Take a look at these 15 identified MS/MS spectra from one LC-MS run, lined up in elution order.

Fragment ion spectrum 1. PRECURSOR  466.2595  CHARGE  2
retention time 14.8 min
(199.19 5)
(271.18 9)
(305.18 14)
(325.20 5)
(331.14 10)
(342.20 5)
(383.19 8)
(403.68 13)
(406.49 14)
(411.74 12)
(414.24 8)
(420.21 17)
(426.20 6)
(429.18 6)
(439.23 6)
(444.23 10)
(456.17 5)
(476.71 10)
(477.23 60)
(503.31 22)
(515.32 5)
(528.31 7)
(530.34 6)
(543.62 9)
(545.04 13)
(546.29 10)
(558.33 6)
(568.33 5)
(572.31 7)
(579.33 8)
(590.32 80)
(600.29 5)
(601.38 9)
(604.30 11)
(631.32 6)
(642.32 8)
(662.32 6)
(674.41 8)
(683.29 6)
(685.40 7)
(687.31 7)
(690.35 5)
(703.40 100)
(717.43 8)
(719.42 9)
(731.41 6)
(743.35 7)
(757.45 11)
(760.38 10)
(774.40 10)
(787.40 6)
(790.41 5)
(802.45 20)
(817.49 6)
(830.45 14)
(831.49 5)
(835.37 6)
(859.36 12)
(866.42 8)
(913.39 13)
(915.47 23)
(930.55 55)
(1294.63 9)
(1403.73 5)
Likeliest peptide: EVLLGDTGK 0.99
PTMs: none
Cleavages seen: 5 of 8
Fragment assignments: y3 = 305.18, b3 = 342.20, y4 = 420.21, y5 = 477.23, y6-H2O = 572.31, y6 = 590.32, y7-H2O = 685.40, y7 = 703.40

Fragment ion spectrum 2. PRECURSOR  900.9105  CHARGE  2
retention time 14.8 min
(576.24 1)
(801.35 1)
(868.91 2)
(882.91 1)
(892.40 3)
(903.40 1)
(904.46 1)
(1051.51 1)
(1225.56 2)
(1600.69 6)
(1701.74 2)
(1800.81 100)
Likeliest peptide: VTSGAC(+57.02)SSM(+15.99)GNC(+57.02)LAITR 0.90
PTMs: carbamidomethylation on C6, oxidation on M9 and carbamidomethylation on C12
Cleavages seen: 5 of 16
Fragment assignments: b6 = 576.24, parent-CH4SO²⁺ = 868.91, parent-NH3²⁺ = 892.40, y8 = 904.46, y9 = 1051.51, y11 = 1225.56, y15 = 1600.69, y16 = 1701.74, parent = 1800.81

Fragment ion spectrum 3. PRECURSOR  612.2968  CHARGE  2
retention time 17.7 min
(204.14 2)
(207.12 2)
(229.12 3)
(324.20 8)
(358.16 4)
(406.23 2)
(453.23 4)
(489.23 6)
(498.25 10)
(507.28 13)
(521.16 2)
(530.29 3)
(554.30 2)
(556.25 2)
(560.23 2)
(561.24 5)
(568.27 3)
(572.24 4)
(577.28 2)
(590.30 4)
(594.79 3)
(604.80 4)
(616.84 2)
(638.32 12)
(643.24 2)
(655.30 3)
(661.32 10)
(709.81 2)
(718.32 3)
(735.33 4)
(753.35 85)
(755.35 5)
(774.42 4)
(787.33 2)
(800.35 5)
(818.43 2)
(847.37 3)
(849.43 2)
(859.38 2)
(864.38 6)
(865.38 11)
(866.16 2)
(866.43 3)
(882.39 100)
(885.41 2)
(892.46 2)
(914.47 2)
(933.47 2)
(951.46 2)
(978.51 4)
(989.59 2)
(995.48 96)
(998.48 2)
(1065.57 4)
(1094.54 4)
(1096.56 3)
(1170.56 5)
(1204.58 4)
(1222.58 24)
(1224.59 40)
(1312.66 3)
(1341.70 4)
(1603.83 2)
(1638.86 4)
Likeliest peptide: EVLEDMTTTGK 0.99
PTMs: none
Cleavages seen: 8 of 10
Protein match: Long-chain-fatty-acid--CoA ligase (AM587_10008701, W2IPW8)
Fragment assignments: y2 = 204.14, b2 = 229.12, b3-H2O = 324.20, y4 = 406.23, b4-H2O = 453.23, y9-H2O²⁺ = 489.23, y9²⁺ = 498.25, y5 = 507.28, b5-H2O = 568.27, y6 = 638.32, y7-H2O = 735.33, y7 = 753.35, b7-H2O = 800.35, y8-H2O = 864.38, y8 = 882.39, y9 = 995.48, y10 = 1094.54

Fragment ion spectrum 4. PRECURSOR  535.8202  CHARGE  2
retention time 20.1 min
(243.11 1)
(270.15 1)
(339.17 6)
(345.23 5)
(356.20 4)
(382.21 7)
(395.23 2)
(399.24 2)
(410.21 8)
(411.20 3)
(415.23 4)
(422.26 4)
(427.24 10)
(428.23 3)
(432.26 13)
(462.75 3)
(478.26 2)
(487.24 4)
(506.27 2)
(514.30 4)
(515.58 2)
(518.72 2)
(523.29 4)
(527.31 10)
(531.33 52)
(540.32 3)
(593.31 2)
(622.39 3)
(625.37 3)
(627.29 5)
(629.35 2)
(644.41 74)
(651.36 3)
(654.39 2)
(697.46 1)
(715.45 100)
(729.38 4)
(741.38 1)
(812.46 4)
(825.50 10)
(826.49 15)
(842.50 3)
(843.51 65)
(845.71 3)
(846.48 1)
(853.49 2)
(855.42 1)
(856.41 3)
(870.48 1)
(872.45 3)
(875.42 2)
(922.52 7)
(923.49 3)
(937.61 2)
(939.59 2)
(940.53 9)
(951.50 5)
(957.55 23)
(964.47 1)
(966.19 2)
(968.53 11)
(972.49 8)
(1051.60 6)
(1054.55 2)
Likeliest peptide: INQAIVSGLR 0.99
PTMs: none
Cleavages seen: 7 of 9
Fragment assignments: int NQ = 243.11, b3-NH3 = 339.17, y3 = 345.23, b3 = 356.20, b4-NH3 = 410.21, y4-NH3 = 415.23, y8²⁺ = 422.26, b4 = 427.24, y4 = 432.26, y5-NH3 = 514.30, b5-NH3 = 523.29, parent-NH3²⁺ = 527.31, y5 = 531.33, b5 = 540.32, y6 = 644.41, y7 = 715.45, y8-H2O = 825.50, y8-NH3 = 826.49, y8 = 843.51, y9-NH3 = 940.53, y9 = 957.55

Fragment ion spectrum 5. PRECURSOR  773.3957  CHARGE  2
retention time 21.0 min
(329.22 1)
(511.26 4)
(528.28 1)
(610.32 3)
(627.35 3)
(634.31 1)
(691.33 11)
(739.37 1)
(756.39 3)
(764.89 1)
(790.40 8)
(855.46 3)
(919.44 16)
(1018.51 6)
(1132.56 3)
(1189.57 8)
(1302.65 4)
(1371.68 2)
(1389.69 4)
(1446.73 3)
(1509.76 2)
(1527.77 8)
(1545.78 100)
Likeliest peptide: VGSLGNVEVGEDGSVK 0.99
PTMs: none
Cleavages seen: 10 of 15
Protein match: superoxide dismutase (L914_01718, W2JQN7)
Fragment assignments: b6-NH3 = 511.26, b6 = 528.28, b7-NH3 = 610.32, b7 = 627.35, y6 = 634.31, y7 = 691.33, b8-NH3 = 739.37, b8 = 756.39, parent-NH3²⁺ = 764.89, y8 = 790.40, b9 = 855.46, y9 = 919.44, y10 = 1018.51, y11 = 1132.56, y12 = 1189.57, y13 = 1302.65, y14-H2O = 1371.68, y14 = 1389.69, y15 = 1446.73, parent = 1545.78

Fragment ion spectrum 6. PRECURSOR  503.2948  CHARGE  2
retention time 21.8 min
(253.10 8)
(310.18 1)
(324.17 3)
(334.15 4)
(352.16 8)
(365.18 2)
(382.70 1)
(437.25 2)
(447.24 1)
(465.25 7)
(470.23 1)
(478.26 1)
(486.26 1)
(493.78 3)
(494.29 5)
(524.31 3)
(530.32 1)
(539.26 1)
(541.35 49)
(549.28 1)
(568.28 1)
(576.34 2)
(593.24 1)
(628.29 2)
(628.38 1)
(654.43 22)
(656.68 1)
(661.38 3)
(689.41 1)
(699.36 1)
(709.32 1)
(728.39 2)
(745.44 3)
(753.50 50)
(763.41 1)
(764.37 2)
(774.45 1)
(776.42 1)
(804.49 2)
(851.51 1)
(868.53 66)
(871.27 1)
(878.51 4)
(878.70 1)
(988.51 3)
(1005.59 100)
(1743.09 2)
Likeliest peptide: HDVLPVLGR 0.99
PTMs: none
Cleavages seen: 6 of 8
Fragment assignments: b2 = 253.10, a3 = 324.17, b3-H2O = 334.15, b3 = 352.16, a4 = 437.25, b4-H2O = 447.24, b4 = 465.25, parent-H2O²⁺ = 494.29, y5-NH3 = 524.31, y5 = 541.35, y6 = 654.43, b6 = 661.38, y7 = 753.50, b7 = 774.45, y8-NH3 = 851.51, y8 = 868.53, parent = 1005.59

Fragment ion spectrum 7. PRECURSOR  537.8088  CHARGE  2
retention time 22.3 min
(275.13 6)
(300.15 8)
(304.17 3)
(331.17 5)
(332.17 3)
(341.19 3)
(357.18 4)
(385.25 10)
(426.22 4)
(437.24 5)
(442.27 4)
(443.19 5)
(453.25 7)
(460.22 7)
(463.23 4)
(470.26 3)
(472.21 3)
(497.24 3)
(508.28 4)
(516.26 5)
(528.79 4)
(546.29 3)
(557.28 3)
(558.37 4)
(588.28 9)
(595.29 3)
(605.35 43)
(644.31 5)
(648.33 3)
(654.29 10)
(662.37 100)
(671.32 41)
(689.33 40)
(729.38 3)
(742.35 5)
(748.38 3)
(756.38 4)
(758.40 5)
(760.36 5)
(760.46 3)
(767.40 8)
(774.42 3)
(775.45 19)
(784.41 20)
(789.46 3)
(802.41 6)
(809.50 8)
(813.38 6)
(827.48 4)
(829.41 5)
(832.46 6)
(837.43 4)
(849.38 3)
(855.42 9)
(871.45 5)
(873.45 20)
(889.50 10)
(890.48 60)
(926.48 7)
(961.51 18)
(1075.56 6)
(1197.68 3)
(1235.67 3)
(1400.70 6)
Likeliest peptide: LADIGPAYVR 0.90
PTMs: none
Cleavages seen: 5 of 9
Fragment assignments: b3 = 300.15, b5 = 470.26, parent-H2O²⁺ = 528.79, y5 = 605.35, y6 = 662.37, y7 = 775.45, y8-NH3 = 873.45, y8 = 890.48, y9 = 961.51

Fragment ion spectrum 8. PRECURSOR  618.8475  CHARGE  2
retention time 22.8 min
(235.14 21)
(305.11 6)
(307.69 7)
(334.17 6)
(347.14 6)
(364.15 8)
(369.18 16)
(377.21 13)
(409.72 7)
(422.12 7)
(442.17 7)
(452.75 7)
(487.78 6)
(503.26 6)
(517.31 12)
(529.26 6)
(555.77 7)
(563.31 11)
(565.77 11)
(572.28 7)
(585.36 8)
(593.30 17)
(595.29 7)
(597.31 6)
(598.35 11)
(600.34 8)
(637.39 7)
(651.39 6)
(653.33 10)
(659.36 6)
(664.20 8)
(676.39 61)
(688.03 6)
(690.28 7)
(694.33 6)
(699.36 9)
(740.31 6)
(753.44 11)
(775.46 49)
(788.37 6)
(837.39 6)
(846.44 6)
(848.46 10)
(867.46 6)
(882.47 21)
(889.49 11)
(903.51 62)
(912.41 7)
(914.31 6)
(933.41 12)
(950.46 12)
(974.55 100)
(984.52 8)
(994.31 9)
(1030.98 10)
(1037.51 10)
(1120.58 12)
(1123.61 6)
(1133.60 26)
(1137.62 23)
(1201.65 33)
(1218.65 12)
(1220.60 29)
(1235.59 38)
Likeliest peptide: VYAQVLSVTEK 0.99
PTMs: none
Cleavages seen: 6 of 10
Fragment assignments: a2 = 235.14, b3 = 334.17, y9²⁺ = 487.78, y5 = 563.31, y6-NH3 = 659.36, y6 = 676.39, y7 = 775.46, y8 = 903.51, y9 = 974.55, y10-NH3 = 1120.58, y10 = 1137.62

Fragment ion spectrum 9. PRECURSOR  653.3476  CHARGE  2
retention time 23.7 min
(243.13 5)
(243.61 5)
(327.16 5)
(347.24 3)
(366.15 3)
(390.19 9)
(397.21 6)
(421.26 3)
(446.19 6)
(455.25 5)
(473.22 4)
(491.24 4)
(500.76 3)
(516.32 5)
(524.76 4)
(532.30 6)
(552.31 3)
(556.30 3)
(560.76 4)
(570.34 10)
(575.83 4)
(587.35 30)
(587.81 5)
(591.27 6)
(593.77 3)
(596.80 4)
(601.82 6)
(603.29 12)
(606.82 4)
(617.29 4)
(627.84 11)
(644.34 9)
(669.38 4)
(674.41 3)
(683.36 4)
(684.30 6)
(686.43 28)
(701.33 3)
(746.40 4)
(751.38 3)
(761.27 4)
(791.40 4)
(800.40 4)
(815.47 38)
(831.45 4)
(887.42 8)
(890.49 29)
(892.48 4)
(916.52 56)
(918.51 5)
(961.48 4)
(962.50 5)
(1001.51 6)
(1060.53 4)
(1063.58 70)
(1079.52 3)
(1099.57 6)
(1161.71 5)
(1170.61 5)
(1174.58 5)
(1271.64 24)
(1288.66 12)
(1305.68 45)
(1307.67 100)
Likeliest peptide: NQFTEVAQQIK 0.99
PTMs: none
Cleavages seen: 6 of 10
Fragment assignments: b3 = 390.19, b4-H2O = 473.22, b4 = 491.24, y4 = 516.32, y9²⁺ = 532.30, y5-NH3 = 570.34, y5 = 587.35, y10-NH3²⁺ = 587.81, parent-H2O²⁺ = 644.34, y6 = 686.43, b6-H2O = 701.33, y7 = 815.47, y8 = 916.52, y9 = 1063.58
Likely interfering peptide: HAVIFYDDLSK/2 at m/z 654.33, with b4 = 421.26, y7 = 887.42, y9 = 1099.57, y10 = 1170.61

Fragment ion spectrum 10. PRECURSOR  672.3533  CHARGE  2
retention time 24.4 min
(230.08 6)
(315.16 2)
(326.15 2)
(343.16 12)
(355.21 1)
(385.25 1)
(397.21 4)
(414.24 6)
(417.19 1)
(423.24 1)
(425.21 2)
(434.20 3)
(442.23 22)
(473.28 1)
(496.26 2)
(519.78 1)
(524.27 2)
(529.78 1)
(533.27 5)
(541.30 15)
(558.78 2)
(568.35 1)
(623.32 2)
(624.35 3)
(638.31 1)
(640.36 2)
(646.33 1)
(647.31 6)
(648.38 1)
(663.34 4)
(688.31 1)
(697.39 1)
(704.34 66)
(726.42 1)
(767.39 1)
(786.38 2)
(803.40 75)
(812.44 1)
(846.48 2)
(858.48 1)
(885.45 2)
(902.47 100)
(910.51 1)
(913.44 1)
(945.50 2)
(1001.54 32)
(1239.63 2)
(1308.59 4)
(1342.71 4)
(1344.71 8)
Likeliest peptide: DNLVVVGNVGDSR 0.99
PTMs: none
Cleavages seen: 8 of 12
Fragment assignments: b2 = 230.08, a3 = 315.16, b3 = 343.16, a4 = 414.24, b4-NH3 = 425.21, y4 = 434.20, b4 = 442.23, b5-NH3 = 524.27, y5 = 533.27, b5 = 541.30, b6 = 640.36, y6 = 647.31, parent-H2O²⁺ = 663.34, b7 = 697.39, y7 = 704.34, y8-NH3 = 786.38, y8 = 803.40, y9-NH3 = 885.45, y9 = 902.47, b9 = 910.51, y10 = 1001.54

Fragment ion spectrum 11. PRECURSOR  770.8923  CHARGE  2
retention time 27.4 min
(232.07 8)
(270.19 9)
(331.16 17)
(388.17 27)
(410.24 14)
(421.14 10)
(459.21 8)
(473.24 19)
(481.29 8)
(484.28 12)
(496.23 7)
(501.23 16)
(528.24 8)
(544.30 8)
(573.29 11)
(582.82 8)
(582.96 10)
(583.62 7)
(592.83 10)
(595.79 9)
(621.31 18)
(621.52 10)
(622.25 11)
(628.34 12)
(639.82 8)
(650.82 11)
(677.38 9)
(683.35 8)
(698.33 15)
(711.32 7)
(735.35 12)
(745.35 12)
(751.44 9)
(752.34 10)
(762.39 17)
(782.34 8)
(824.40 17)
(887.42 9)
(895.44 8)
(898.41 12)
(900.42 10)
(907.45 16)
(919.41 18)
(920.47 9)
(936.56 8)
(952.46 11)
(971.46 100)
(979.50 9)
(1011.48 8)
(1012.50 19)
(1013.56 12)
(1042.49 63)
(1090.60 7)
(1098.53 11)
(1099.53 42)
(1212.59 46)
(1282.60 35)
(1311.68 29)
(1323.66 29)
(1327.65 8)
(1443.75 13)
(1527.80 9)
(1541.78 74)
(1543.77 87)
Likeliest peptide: LTDLSLYNNC(+57.02)ISK 0.90
PTMs: carbamidomethylation on C10
Cleavages seen: 5 of 12
Fragment assignments: y5 = 621.31, y6 = 735.35, parent-NH3²⁺ = 762.39, y7 = 898.41, b8 = 920.47, y8 = 1011.48, y9 = 1098.53

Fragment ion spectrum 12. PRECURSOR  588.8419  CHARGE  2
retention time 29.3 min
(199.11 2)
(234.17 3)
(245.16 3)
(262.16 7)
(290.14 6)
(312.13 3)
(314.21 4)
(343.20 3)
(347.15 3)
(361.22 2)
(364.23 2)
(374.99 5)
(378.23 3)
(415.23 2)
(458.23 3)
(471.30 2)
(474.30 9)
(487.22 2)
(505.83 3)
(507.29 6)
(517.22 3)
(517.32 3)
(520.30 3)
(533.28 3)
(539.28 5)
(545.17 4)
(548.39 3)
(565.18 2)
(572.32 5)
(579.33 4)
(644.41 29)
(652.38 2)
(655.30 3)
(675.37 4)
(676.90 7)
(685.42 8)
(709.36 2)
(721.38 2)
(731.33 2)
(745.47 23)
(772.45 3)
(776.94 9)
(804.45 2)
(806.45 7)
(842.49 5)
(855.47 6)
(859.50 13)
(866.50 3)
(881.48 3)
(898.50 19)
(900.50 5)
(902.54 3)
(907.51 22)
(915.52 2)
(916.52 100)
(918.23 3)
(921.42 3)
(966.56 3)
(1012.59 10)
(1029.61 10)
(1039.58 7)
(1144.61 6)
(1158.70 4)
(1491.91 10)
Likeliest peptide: FLGNTGLLVSR 0.99
PTMs: none
Cleavages seen: 8 of 10
Fragment assignments: y3 = 361.22, y7-H2O²⁺ = 364.23, y4 = 474.30, b5 = 533.28, y6 = 644.41, y7 = 745.47, y8-NH3 = 842.49, y8 = 859.50, b9-NH3 = 898.50, b9 = 915.52, y9 = 916.52, y10-NH3 = 1012.59, y10 = 1029.61

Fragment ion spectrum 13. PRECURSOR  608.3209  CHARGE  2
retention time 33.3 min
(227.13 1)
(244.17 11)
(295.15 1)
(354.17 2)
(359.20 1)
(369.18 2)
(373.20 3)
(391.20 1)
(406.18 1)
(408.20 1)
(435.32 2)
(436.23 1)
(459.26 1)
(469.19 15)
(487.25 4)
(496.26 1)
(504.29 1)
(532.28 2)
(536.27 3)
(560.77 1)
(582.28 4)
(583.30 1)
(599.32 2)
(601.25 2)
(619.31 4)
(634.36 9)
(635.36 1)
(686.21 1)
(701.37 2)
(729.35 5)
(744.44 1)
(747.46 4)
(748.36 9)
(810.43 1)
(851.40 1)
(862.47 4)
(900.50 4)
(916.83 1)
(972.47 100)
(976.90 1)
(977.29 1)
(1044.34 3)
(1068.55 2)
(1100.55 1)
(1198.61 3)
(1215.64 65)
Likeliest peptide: (-17.03)-QLEDLFKDPK 0.99
PTMs: cyclisation to pyroglutamate on the N-terminus
Cleavages seen: 7 of 9
Fragment assignments: y2 = 244.17, b3 = 354.17, y3 = 359.20, int FKD = 391.20, b4 = 469.19, y8-H2O²⁺ = 487.25, y8²⁺ = 496.26, b5 = 582.28, parent-H2O²⁺ = 599.32, y5 = 634.36, b6 = 729.35, y7 = 862.47, b8 = 972.47, parent = 1215.64

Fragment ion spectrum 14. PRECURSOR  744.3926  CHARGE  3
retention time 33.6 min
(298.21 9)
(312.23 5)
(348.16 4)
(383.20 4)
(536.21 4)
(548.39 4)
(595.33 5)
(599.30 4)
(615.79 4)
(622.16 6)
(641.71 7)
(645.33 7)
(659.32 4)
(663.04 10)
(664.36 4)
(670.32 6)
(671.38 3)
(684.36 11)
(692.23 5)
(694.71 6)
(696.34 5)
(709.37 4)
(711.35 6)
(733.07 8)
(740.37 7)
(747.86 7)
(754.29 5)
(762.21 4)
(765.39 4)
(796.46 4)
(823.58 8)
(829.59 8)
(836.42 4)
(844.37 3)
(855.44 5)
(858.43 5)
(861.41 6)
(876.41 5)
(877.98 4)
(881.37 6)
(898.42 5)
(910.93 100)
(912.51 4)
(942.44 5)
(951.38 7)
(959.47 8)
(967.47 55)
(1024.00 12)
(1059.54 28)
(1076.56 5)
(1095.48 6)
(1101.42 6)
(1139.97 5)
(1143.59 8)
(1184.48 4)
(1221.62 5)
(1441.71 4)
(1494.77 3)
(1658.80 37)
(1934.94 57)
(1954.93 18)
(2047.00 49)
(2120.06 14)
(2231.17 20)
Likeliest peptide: IAIIYYSTYGHIATMAESVK 0.90
PTMs: none
Cleavages seen: 8 of 19
Fragment assignments: b3 = 298.21, y7²⁺ = 383.20, y14²⁺ = 747.86, y7 = 765.39, y8 = 836.42, y16²⁺ = 910.93, y17²⁺ = 967.47, y18²⁺ = 1024.00, y19²⁺ = 1059.54, y11 = 1143.59, y18 = 2047.00

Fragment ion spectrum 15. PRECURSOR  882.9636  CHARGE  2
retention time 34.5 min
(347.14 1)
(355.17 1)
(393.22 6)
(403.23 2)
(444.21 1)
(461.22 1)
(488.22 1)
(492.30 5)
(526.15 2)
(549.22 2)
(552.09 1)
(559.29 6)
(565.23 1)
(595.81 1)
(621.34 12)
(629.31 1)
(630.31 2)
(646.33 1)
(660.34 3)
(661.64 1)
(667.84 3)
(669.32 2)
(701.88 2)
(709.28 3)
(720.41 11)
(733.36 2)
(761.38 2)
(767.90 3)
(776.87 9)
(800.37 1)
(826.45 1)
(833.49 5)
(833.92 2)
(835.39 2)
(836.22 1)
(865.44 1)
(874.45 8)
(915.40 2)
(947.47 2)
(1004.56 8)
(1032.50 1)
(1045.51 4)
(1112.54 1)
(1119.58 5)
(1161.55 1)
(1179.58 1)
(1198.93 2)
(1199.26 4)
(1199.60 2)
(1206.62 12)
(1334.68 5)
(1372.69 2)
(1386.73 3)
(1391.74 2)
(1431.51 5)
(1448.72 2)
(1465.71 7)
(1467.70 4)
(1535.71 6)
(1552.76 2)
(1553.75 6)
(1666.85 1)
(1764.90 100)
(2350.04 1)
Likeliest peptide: VISMQSDGNIVEVFAR 0.90
PTMs: none
Cleavages seen: 11 of 15
Fragment assignments: int SMQ = 347.14, y3 = 393.22, y4 = 492.30, b5 = 559.29, y5 = 621.34, b6 = 646.33, y12²⁺ = 667.84, y6 = 720.41, y13²⁺ = 733.36, y14²⁺ = 776.87, b8-H2O = 800.37, y7 = 833.49, parent-NH3²⁺ = 874.45, b9-NH3 = 915.40, y9 = 1004.56, b10 = 1045.51, y10 = 1119.58, y11 = 1206.62, y12 = 1334.68, b13 = 1372.69, y13-NH3 = 1448.72, y13 = 1465.71, y14-NH3 = 1535.71, y14 = 1552.76, parent = 1764.90

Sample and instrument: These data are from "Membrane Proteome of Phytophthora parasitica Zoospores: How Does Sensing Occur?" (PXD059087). The sample derives from Phytophthora nicotianae. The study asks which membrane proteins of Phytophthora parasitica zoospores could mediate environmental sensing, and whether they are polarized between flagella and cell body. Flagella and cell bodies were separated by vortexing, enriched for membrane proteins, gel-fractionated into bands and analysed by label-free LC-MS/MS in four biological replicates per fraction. Recorded for this sample: material: zoospore flagella membrane fraction; time: zoospore stage; medium: V8 liquid medium, then 2% water agar for 7 days, zoospores released in water; extract: membrane-enriched (Mem-PER), SDS-PAGE gel band in-gel tryptic digest. Proteins were digested with trypsin. Which instrument? timsTOF Pro.